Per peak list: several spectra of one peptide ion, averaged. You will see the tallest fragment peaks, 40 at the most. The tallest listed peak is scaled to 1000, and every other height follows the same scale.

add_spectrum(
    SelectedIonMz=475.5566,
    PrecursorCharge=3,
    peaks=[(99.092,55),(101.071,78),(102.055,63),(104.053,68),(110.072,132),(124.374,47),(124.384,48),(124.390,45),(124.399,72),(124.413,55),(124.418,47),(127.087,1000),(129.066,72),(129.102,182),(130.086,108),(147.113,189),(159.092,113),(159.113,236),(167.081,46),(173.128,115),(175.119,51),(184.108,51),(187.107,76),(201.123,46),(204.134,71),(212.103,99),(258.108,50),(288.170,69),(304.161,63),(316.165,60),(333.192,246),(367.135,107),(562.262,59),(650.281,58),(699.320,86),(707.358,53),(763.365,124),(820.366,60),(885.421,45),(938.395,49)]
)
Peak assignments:
- 127.087: a1
- 333.192: y2
- 159.113: int SV-CO
- 147.113: y1
- 129.102: y1-H2O
- 110.072: H immonium
- 159.092: W immonium
- 130.086: y1-NH3
- 367.135: int HND
- 212.103: b2
- 699.320: y5
- 101.071: Q immonium
- 187.107: int SV
- 129.066: int GA
- 102.055: E immonium
- 316.165: y2-NH3
- 562.262: y4
- 184.108: a2
- 258.108: int EQ
- 885.421: y7
Candidate: [Carbamidomethyl]-PGAEQSVHNDWK
Posterior probability: 0.95
Lower-ranked matches: none
PTMs: carbamidomethylation on the N-terminus
Chemical formula: C61H89N19O21
Theoretical neutral mass: 1423.6480 Da
Intensity explained: 71%
Backbone bonds with an ion: 6 of 11
Protein's organism: Escherichia coli

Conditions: Taxonomy: Escherichia coli. Fragmentation used: HCD.